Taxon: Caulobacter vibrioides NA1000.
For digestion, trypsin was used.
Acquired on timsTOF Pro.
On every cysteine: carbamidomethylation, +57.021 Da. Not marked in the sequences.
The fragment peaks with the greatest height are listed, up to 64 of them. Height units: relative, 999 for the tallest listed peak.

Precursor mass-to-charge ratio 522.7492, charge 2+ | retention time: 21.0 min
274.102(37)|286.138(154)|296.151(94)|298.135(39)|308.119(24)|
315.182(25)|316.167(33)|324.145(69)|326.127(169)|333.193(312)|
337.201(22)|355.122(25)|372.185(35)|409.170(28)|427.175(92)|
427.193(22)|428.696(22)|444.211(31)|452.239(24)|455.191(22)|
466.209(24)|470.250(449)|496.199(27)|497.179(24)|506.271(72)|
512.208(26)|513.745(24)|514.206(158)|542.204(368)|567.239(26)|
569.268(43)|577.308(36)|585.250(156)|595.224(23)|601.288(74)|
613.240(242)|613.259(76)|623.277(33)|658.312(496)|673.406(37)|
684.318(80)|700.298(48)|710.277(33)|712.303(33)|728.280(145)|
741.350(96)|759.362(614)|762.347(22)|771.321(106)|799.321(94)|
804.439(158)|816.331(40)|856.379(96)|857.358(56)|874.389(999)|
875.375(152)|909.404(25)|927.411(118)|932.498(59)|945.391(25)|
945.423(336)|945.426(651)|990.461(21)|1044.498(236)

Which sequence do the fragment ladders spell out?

The precursor sits at m/z 522.7492 with charge 2+, so the neutral mass is 1043.484 Da.

Start at 19.018 (water plus a proton) and follow the y series from the C-terminus:
y2 333.193: +314.175 = a gap, perhaps K + W
y3 470.250: +137.057 = H
y4 601.288: +131.038 = M
y5 658.312: +57.024 = G
y6 759.362: +101.050 = T
y7 874.389: +115.027 = D
y8 945.426: +71.037 = A
From: last y ion; to: whole peptide (MH+); difference: 99.07 = V

We read the b series from the N-terminus, starting from a proton (1.007):
b(n) 286.138: +285.131 = a gap, perhaps E + R, or V + W
b(n) 444.211: +158.073 = a gap, perhaps A + S, or G + T
b(n) 712.303: +268.092 = a gap, perhaps H + M
Going from the last b ion to the whole peptide (MH+ minus water): 314.18 = a gap, perhaps K + W

The steps fix VADTGMH[gap 314.175], where a mass stands for residues that they leave open.

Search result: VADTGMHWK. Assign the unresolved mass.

Gap 314.175 -> WK (314.174)
Peptide mass: 1043.486 Da (calculated).

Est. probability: 99%
Annotated peaks:
y2+	333.193
y3+	470.250
y4+	601.288
y5+	658.312
y6+	759.362
y7+	874.389
y8+	945.426
b3+	286.138
b5+	444.211
b7+	712.303
y2-H2O+	315.182
y2-NH3+	316.167
y3-H2O+	452.239
y6-H2O+	741.350
y7-H2O+	856.379
y7-NH3+	857.358
y7-H2O++	428.696
y8-H2O+	927.411
a7+	684.318
prec-H2O++	513.745
prec+	1044.498
int(DTG)	274.102
int(HW-CO)	296.151
int(HW)	324.145
int(GMH)	326.127
int(TGMH)	427.175
int(GMHW)	512.208